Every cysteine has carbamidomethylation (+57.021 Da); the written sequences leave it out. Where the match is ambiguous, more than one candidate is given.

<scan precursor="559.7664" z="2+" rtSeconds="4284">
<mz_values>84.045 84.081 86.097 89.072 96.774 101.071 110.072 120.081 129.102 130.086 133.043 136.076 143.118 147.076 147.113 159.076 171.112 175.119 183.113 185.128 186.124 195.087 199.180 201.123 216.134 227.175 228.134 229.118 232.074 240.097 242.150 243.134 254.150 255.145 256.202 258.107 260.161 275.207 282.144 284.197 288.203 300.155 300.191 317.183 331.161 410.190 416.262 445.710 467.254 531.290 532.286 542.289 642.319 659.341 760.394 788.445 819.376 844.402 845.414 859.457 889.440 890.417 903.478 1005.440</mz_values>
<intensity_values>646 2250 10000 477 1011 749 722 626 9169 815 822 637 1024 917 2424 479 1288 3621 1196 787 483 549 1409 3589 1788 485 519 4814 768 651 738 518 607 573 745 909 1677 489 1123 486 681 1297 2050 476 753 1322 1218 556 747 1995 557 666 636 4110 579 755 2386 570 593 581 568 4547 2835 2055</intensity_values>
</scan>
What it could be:
* LDACQDQIR [99%]
Modified residues: only the fixed ones | Chemical formula: C44H75N15O17S | Bonds covered: 8 of 8 | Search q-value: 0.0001 | Neutral mass: 1117.518 Da | Stretches of unproven order: none
Peak identities:
y1	175.119
y2	288.203
y3	416.262
y4	531.290
y5	659.341
y6	819.376
y6++	410.190
y7	890.417
y7++	445.710
y8	1005.440
b2	229.118
b3	300.155
y5-NH3	642.319
b3-H2O	282.144
a2	201.123
internal AC	232.074
internal QI	242.150
immonium Q-NH3	84.045
immonium L/I	86.097
immonium Q	101.071
immonium C(cam)	133.043

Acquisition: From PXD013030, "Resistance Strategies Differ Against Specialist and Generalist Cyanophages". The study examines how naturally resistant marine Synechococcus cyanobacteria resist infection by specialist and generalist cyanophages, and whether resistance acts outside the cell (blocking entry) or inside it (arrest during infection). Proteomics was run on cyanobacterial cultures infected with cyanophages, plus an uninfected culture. Experimental condition: organism: Synechococcus; treatment: cyanophage infection. Protease used: trypsin. Fragmentation was carried out by HCD, with Q Exactive as the instrument.